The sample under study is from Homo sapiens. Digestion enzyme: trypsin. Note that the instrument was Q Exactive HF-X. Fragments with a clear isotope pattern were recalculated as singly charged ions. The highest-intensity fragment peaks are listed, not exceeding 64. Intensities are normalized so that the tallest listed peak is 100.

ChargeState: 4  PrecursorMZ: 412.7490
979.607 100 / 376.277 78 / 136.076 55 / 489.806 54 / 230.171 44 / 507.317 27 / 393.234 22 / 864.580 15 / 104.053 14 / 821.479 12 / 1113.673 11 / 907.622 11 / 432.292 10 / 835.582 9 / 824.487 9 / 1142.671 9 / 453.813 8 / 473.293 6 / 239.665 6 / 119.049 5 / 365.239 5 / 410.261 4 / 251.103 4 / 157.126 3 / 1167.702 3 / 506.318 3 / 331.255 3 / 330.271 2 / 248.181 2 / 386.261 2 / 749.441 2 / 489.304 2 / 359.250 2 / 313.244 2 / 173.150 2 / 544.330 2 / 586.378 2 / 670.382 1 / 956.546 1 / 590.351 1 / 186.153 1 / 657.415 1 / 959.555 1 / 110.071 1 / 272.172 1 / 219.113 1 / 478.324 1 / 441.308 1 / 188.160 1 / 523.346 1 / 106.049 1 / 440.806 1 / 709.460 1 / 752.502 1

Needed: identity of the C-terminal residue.
The residue is lysine (K).

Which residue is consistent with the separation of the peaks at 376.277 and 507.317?
The gap amounts to 131.040; the matching residue is methionine (M) at residue mass 131.040.

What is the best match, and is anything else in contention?
(tmt)-YIK(tmt)DYMK(tmt) (99%)

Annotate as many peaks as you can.
376.277 y1; 507.317 y2; 670.382 y3; 1142.671 y5; 393.234 b1; 506.318 b2; 432.292 b3 2+; 489.806 b4 2+; 359.250 y1-NH3; 489.304 y2-H2O; 365.239 a1; 478.324 a2; 835.582 a3; 824.487 parent 2+; 473.293 int(K(tmt)D); 586.378 int(IK(tmt)D); 749.441 int(IK(tmt)DY); 104.053 imm M; 136.076 imm Y; 230.171 cleaved tag

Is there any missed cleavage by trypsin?
Count: 1. Location: after K3.

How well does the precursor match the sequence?
theoretical_mz=412.7491; error=-0.3 ppm.

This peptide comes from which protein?
Translationally-controlled tumor protein (TPT1, P13693), residues 91 to 97 (shared; other genes: 1).